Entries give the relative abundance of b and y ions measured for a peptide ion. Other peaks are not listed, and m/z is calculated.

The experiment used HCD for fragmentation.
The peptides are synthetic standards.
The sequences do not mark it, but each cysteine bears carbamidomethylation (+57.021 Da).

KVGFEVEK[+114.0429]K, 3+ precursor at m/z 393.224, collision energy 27
561.303;100 "b5"
518.293;59 "y3"
432.261;45 "b4"
389.251;43 "y2"
617.362;32 "y4"
147.113;13 "y1"
660.372;13 "b6"
893.473;10 "y6"
285.192;9 "b3"
309.184;7 "y4^2"
746.404;6 "y5"
789.414;6 "b7"
228.171;5 "b2"
281.155;3 "b5^2"
447.240;3 "y6^2"
475.751;3 "y7^2"

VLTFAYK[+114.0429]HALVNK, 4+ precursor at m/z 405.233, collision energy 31
579.325;100 "y9^2"
261.156;71 "y2"
681.404;52 "y6"
543.806;48 "y8^2"
652.859;43 "y10^2"
213.160;36 "b2"
147.113;32 "y1"
360.224;30 "y3"
462.275;26 "y7^2"
473.308;22 "y4"
703.383;21 "y11^2"
923.542;13 "y7"
314.207;7 "b3"
435.575;7 "y10^3"
341.206;6 "y6^2"
1086.605;6 "y8"
1157.643;4 "y9"
469.261;3 "b7^2"
1145.610;3 "b9"
695.376;2 "b6"

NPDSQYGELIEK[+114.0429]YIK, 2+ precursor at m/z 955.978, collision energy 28
1206.673;100 "y9"
898.957;86 "y14^2"
1369.736;70 "y10"
794.441;40 "y5"
1020.609;40 "y7"
212.103;35 "b2"
542.221;34 "b5"
907.525;34 "y6"
423.260;28 "y3"
1584.827;27 "y12"
665.398;26 "y4"
414.162;25 "b4"
147.113;24 "y1"
1497.795;24 "y11"
705.284;19 "b6"
260.197;17 "y2"
327.130;16 "b3"
1004.432;15 "b9"
1117.516;15 "b10"
1149.651;14 "y8"

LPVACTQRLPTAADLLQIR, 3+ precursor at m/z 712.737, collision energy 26
913.999;100 "y16^2"
963.533;66 "y17^2"
878.480;48 "y15^2"
520.289;31 "b9^2"
211.144;28 "b2"
798.465;24 "y14^2"
1012.060;24 "y18^2"
1097.631;21 "y10"
310.213;17 "b3"
463.747;17 "b8^2"
549.319;17 "y10^2"
642.430;14 "y5"
747.890;14 "b14^2"
828.494;14 "y7"
381.250;10 "b4"
619.340;10 "b11^2"
654.858;10 "b12^2"
757.457;10 "y6"
899.531;10 "y8"
1039.572;10 "b9"
529.346;7 "y4"
683.912;7 "y12^2"
690.377;7 "b13^2"
1000.579;7 "y9"
416.262;3 "y3"
804.432;3 "b15^2"

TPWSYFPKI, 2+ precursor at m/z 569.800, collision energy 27
519.276;100 "y8^2"
940.493;72 "y7"
357.250;65 "y3"
754.413;57 "y6"
782.351;38 "b6"
199.108;32 "b2"
667.381;17 "y5"
504.318;15 "y4"
132.102;14 "y1"
260.197;14 "y2"
470.750;13 "y7^2"
635.282;13 "b5"
385.187;12 "b3"
1037.546;10 "y8"
472.219;6 "b4"
879.404;5 "b7"

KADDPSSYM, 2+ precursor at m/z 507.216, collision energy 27
150.058;100 "y1"
701.310;96 "b7"
864.373;81 "b8"
313.122;47 "y2"
430.193;20 "b4"
614.278;15 "b6"
584.238;6 "y5"
315.166;4 "b3"
400.154;2 "y3"
432.690;1 "b8^2"

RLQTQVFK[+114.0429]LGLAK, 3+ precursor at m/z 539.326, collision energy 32
890.546;100 "y7"
627.357;84 "b5"
501.340;53 "y5"
726.426;53 "b6"
743.477;51 "y6"
388.255;41 "y4"
873.494;32 "b7"
398.251;29 "b3"
989.614;28 "y8"
499.299;27 "b4"
147.113;25 "y1"
218.150;21 "y2"
445.777;20 "y7^2"
331.234;9 "y3"
270.192;8 "b2"
314.182;8 "b5^2"
495.311;4 "y8^2"
250.153;3 "b4^2"
372.242;3 "y6^2"

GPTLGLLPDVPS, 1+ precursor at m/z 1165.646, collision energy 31
539.319;100 "b6"
652.403;90 "b7"
203.103;65 "y2"
514.251;59 "y5"
963.551;57 "b10"
627.335;26 "y6"
369.213;24 "b4"
256.129;16 "b3"
426.235;15 "b5"
302.171;11 "y3"
864.483;9 "b9"
749.456;8 "b8"

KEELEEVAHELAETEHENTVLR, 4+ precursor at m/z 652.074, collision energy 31
731.405;100 "y6"
434.735;97 "y7^2"
706.362;88 "y12^2"
602.362;83 "y5"
770.884;82 "y13^2"
559.945;78 "y14^3"
826.398;63 "y21^3"
783.384;58 "y20^3"
839.413;58 "y14^2"
649.820;55 "y11^2"
874.932;55 "y15^2"
928.462;48 "b8"
597.786;45 "b10^2"
740.369;45 "y19^3"
868.464;45 "y7"
175.119;38 "y1"
533.264;35 "b9^2"
654.328;32 "b11^2"
758.357;32 "b6"
549.781;25 "y9^2"
857.425;25 "b7"
616.646;22 "y16^3"
754.367;22 "b13^2"
488.319;20 "y4"
583.624;20 "y15^3"
614.302;20 "y10^2"
625.630;20 "b16^3"
689.846;20 "b12^2"
924.466;20 "y16^2"
258.145;18 "b2"
668.645;18 "b17^3"
702.675;17 "y18^3"
988.987;17 "y17^2"
1098.554;17 "y9"
804.891;15 "b14^2"
1053.509;15 "y18^2"
387.271;13 "y3"
997.506;13 "y8"
659.661;12 "y17^3"
1298.634;12 "y11"
387.187;10 "b3"
629.314;10 "b5"
1411.718;10 "y12"
288.203;8 "y2"
500.271;8 "b4"
706.659;8 "b18^3"
1227.596;8 "y10"
499.257;7 "y8^2"
471.244;5 "y12^3"
773.364;5 "b20^3"

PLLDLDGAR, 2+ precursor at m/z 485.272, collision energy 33
759.400;100 "y7"
211.144;57 "b2"
303.178;45 "y3"
646.315;45 "y6"
872.484;45 "y8"
531.289;35 "y5"
175.119;13 "y1"
418.204;9 "y4"
439.255;7 "b4"
324.228;4 "b3"
667.366;1 "b6"